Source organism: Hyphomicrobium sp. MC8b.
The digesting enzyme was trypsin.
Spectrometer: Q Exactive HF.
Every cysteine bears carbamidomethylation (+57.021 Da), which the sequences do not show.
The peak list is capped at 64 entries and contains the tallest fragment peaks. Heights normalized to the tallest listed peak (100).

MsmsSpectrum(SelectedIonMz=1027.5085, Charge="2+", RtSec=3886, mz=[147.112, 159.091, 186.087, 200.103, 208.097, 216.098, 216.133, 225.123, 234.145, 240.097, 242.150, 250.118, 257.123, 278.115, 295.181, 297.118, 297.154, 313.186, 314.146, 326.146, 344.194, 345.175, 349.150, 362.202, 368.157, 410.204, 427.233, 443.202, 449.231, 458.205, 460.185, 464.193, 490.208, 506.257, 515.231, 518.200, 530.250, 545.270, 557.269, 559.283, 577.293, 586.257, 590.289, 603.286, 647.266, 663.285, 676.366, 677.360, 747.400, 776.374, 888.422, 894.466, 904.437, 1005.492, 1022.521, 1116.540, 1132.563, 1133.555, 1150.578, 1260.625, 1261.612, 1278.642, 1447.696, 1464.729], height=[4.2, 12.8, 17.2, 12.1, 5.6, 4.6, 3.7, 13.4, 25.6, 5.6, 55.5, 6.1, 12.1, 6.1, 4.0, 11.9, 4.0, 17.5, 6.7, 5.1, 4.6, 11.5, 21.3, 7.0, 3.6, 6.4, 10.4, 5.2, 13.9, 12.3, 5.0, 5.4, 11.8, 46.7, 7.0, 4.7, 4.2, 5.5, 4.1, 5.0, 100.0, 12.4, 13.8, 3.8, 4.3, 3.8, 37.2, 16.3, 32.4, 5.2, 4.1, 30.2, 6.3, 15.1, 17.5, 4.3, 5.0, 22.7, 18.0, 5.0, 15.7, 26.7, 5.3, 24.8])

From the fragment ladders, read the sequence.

Precursor at m/z 1027.5085 and 2+, hence neutral mass 2053.002 Da.

y ions in order from the C-terminus, measured from water plus a proton (19.018):
y1 147.112: +128.094 = K
y2 234.145: +87.033 = S
y3 362.202: +128.057 = Q
y4 449.231: +87.029 = S
y5 506.257: +57.026 = G
y6 577.293: +71.036 = A
y7 676.366: +99.073 = V
y8 747.400: +71.034 = A
y9 894.466: +147.066 = F
y10 1022.521: +128.055 = Q
y11 1150.578: +128.057 = Q
y12 1278.642: +128.064 = Q
y13 1464.729: +186.087 = W
Taking the last y ion from MH+ leaves 589.28 = an unresolved gap

b ladder (N-terminus first), start = proton (1.007):
b2 242.150: +241.143 = a mass that would fit L/I + Q
b3 313.186: +71.036 = A
b4 427.233: +114.047 = N
b5 590.289: +163.056 = Y
b6 776.374: +186.085 = W
b7 904.437: +128.063 = Q

These steps get as far as (241.143 Da)ANYWQQQFAVAGSQSK, leaving the gaps open.

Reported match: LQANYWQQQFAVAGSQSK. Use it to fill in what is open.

241.143 Da is LQ, whose residues add up to 241.143.
Peptide mass: 2053.002 Da (calculated).

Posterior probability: 0.99
Assigned peaks: y1 147.112 | y2 234.145 | y3 362.202 | y4 449.231 | y5 506.257 | y6 577.293 | y7 676.366 | y8 747.400 | y9 894.466 | y10 1022.521 | y11 1150.578 | y12 1278.642 | y13 1464.729 | b2 242.150 | b3 313.186 | b4 427.233 | b5 590.289 | b6 776.374 | b7 904.437 | y2-H2O 216.133 | y3-H2O 344.194 | y3-NH3 345.175 | y6-H2O 559.283 | y10-NH3 1005.492 | y11-H2O 1132.563 | y11-NH3 1133.555 | y12-H2O 1260.625 | y12-NH3 1261.612 | y13-NH3 1447.696 | b2-NH3 225.123 | b3-H2O 295.181 | b4-NH3 410.204 | internal AN 186.087 | internal QA 200.103 | internal SQ 216.098 | internal NY-CO 250.118 | internal QQ 257.123 | internal NY 278.115 | internal QAN 314.146 | internal ANY 349.150 | internal WQQ 443.202 | internal NYW 464.193 | imm W 159.091